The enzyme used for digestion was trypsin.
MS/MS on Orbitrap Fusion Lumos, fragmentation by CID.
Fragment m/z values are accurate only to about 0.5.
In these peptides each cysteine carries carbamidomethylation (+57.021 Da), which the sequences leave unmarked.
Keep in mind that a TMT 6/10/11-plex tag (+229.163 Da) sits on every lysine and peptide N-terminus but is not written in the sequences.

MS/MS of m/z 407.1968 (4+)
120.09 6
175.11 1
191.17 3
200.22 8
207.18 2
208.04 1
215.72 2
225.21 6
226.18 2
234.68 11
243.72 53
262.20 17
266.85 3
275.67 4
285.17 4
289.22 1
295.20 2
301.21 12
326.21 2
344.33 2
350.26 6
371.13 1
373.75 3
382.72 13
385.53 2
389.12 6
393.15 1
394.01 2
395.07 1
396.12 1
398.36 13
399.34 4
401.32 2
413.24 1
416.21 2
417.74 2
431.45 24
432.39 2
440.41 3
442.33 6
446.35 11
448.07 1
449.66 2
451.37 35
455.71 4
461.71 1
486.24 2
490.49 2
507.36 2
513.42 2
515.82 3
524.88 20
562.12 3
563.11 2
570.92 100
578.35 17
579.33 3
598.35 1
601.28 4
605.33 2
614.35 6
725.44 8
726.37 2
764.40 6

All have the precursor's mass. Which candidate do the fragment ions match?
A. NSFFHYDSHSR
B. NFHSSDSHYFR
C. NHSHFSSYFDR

A, peptide NSFFHYDSHSR. Per candidate, the matched b and y ions number 22 for A, 8 for B and 7 for C.

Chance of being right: 0.99
Peak assignments: F immonium 120.09 | y3++ 200.22 | y4++ 243.72 | y2 262.20 | y5++ 301.21 | b1 344.33 | y6-H2O++ 373.75 | y6++ 382.72 | b2 or b5++ 431.45 | y7++ 451.37 | y8++ 524.88 | b7++ 570.92 | b3 578.35 | b3 M+1 579.33 | y5 601.28 | b8++ 614.35 | b4 725.44 | b4 M+1 726.37 | y6 764.40